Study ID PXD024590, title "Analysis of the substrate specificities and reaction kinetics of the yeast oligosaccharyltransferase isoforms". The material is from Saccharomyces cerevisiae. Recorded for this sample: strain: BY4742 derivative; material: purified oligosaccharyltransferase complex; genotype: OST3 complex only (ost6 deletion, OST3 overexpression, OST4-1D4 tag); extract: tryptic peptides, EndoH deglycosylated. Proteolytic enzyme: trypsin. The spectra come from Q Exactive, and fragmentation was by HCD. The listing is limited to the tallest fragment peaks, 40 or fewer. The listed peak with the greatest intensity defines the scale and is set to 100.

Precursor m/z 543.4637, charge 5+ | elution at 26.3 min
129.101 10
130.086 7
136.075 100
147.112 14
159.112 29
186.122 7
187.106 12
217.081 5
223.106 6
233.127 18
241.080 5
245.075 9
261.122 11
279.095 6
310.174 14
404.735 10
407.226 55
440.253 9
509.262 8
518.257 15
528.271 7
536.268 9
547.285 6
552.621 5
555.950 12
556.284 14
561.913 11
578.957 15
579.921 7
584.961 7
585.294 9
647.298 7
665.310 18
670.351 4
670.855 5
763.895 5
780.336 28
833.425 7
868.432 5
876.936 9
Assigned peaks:
147.112  y(1) +K
310.174  y(2) +Y
407.226  y(3) +P
536.268  y(4) +E
665.310  y(5) +E
780.336  y(6) +D
187.106  b(2) +SV
404.735  b(7)^2+
440.253  b(8)^2+ +A
509.262  b(14)^3+
528.271  b(15)^3+ +G
129.101  y(1)-18
130.086  y(1)-17
518.257  y(4)-18
647.298  y(5)-18
833.425  b(16)-18^2+
876.936  b(17)-18^2+
159.112  a(2)
217.081  int DE-28
233.127  int PY-28
245.075  int DE
261.122  int PY
279.095  int YD
136.075  immonium Y
Peptide matches:
- SVIKSVH(cam)AVHSHADGTSYDEEPYK	outside chance, 20%
- SVIK(cam)SVHAVHSHADGTSYDEEPYK	outside chance, 15%
The fragments leave the site open.